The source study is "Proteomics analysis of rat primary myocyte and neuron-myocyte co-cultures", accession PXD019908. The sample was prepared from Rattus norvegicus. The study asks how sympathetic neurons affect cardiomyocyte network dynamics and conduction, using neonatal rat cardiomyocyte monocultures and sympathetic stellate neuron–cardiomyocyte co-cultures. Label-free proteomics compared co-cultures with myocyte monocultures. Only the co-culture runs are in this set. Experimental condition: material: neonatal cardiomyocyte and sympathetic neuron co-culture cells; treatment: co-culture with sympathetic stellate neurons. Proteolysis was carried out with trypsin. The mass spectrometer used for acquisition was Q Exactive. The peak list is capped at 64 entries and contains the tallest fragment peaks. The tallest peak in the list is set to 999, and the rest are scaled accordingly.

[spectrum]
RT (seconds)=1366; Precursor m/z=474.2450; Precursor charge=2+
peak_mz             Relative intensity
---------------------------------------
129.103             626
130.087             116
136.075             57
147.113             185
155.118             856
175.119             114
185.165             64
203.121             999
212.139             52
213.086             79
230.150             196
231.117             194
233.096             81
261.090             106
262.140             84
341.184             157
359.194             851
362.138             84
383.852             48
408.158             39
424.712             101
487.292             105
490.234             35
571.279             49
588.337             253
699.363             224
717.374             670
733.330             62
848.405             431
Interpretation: VMETKPDK, probability 0.99
Modifications: none | Chemical formula: C40H70N10O14S | Mass error: -4.1 ppm | Explained intensity: 75% | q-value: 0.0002 | Protein: Ubiquitin recognition factor in ER-associated degradation protein 1 (Ufd1, Q9ES53) | Location: 171-178 | Measured neutral mass: 946.475 Da
Fragment ions: 203.121 (a2) | 359.194 (y3) | 717.374 (y6) | 129.103 (y1-H2O) | 588.337 (y5) | 699.363 (y6-H2O) | 230.150 (internal TK) | 231.117 (b2) | 147.113 (y1) | 341.184 (y3-H2O) | 130.087 (y1-NH3) | 261.090 (internal ME) | 487.292 (y4) | 424.712 (y7++) | 362.138 (internal MET) | 262.140 (y2) | 233.096 (internal ME-CO) | 213.086 (internal PD) | 212.139 (internal TK-H2O) | 490.234 (internal METK)